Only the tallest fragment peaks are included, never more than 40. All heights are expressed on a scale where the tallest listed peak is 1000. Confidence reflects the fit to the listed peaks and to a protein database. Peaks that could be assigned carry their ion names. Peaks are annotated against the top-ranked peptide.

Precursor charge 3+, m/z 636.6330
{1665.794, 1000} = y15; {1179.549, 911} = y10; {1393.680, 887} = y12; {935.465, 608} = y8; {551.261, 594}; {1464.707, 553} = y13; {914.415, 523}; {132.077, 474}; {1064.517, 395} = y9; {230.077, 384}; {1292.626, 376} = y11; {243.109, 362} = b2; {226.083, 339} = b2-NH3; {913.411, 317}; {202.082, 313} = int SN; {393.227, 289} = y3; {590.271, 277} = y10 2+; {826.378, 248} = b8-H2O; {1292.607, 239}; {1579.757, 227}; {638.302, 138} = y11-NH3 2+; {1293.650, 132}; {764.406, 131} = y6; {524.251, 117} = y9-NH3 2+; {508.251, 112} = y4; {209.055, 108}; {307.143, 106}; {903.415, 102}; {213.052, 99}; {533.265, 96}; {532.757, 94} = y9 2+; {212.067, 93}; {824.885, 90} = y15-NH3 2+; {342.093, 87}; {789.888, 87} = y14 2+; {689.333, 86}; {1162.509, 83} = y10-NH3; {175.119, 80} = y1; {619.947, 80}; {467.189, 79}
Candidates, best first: {"NQSNATLDEGNKQDFAR": "99%"}
Modified residues: none
Matched intensity: 66%
Cleavages seen: 12 of 16
Species: Trichoplusia ni
Precursor neutral mass: 1906.877 Da
Order not shown by the fragments: N1-Q2, G10-N11, K12-Q13, F15-A16

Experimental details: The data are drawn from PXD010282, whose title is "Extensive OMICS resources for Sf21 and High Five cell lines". Species listed for the study: Spodoptera frugiperda and Trichoplusia ni. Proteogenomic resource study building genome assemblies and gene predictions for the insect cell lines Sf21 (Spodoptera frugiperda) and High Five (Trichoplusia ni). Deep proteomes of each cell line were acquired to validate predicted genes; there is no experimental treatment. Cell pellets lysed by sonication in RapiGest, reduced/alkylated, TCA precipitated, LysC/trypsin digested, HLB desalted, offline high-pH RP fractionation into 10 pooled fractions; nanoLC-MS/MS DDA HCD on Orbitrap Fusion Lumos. The sample: strain: High Five; material: cells; extract: tryptic peptides, high pH reversed-phase prefractionated; method: MaxQuant Andromeda peak list, HCD FTMS. Digest: trypsin. Processing: isotope clusters collapsed and converted to charge 1; other peaks left as measured.